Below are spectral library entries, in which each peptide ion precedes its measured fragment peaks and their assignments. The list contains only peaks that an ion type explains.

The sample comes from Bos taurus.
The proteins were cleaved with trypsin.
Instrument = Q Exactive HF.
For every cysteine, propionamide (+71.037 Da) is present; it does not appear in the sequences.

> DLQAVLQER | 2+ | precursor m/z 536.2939
84.045	8 "E-H2O immonium"
86.097	100 "L/I immonium"
88.040	2 "a_1"
101.071	18 "Q immonium"
102.055	3 "E immonium"
175.119	8 "y_1"
185.165	16 "int VL-CO"
201.123	23 "a_2"
213.160	6 "int VL"
214.155	4 "int LQ-CO"
229.118	9 "b_2"
242.150	21 "int LQ"
304.162	3 "y_2"
357.177	6 "b_3"
413.231	9 "y_7-H2O++"
428.215	4 "b_4"
432.218	5 "y_3"
528.280	3 "y_4-NH3"
545.304	20 "y_4"
644.372	9 "y_5"
715.407	19 "y_6"
826.438	2 "y_7-NH3"
843.463	6 "y_7"
Conf.: 99%

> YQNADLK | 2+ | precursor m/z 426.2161
84.045	2 "Q-NH3 immonium"
84.081	13 "K-NH3 immonium"
86.097	12 "L/I immonium"
129.102	15 "y_1-H2O"
130.086	7 "y_1-NH3"
136.076	100 "Y immonium"
147.113	15 "y_1"
186.087	6 "int NA"
242.185	3 "y_2-H2O"
260.197	20 "y_2"
275.102	4 "b_2-NH3"
292.129	9 "b_2"
335.678	2 "y_6-H2O++"
357.215	1 "y_3-H2O"
375.222	2 "y_3"
429.173	2 "int QNAD"
446.257	1 "y_4"
543.281	2 "y_5-NH3"
560.304	14 "y_5"
671.338	7 "y_6-NH3"
688.358	4 "y_6"
Conf.: 99%

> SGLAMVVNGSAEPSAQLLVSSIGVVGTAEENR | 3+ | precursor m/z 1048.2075
289.161	11 "y_2"
384.187	18 "int PSAQ"
418.204	10 "y_3"
547.245	11 "y_4"
559.290	23 "b_6"
658.363	14 "b_7"
719.324	16 "y_6"
776.351	60 "y_7"
875.415	36 "y_8"
974.483	15 "y_9"
987.498	9 "b_11"
1031.512	100 "y_10"
1116.533	22 "b_12"
1144.597	23 "y_11"
1231.622	14 "y_12"
1318.658	30 "y_13"
1417.708	14 "y_14"
Conf.: 99%